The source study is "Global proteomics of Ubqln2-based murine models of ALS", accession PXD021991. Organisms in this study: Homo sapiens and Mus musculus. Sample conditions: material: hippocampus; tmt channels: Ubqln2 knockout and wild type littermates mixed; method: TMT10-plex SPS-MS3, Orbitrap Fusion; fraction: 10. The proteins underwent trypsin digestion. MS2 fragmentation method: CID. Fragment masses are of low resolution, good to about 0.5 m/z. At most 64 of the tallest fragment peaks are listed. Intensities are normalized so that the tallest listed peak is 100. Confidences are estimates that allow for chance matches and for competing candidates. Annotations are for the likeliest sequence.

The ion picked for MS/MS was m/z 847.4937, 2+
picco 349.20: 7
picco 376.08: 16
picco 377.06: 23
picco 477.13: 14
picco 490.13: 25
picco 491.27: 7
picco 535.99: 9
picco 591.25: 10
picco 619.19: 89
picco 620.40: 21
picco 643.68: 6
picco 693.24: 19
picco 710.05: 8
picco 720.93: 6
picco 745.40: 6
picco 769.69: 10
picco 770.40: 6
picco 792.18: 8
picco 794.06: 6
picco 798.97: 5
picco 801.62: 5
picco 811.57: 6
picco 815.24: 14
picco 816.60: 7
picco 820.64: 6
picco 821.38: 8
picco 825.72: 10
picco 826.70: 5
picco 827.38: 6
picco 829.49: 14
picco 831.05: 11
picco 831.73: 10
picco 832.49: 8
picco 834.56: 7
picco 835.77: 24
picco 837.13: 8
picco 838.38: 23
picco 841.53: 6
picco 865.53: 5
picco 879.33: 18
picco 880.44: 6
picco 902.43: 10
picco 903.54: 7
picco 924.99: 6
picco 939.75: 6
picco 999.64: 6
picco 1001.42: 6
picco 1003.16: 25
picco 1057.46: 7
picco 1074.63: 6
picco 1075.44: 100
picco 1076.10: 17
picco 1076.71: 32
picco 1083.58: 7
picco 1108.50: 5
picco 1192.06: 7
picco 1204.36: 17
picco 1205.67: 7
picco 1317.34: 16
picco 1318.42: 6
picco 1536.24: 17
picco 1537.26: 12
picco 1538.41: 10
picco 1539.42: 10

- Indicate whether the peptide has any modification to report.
  Yes, it is modified: a TMT 6/10/11-plex tag on the N-terminus and a TMT 6/10/11-plex tag on K11.

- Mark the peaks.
  y1 +K(tmt) at 376.08, y2 +T at 477.13, y4 +SE at 693.24, y5 +V at 792.18, y6 +S at 879.33, y8 +PV at 1075.44, y9 +E at 1204.36, b1 +(tmt)-F at 377.06, b2 +L at 490.13, b3 +E at 619.19, b5 +PV at 815.24, b6 +S at 902.43, b7 +V at 1001.42, y8-H2O at 1057.46, a1 at 349.20, a3 at 591.25, precursor-H2O²⁺ at 838.38, b2 iso1 at 491.27, y6 iso1 at 880.44, b6 iso1 at 903.54

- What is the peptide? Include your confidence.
  1) (tmt)-FLEPVSVSETK(tmt): 99%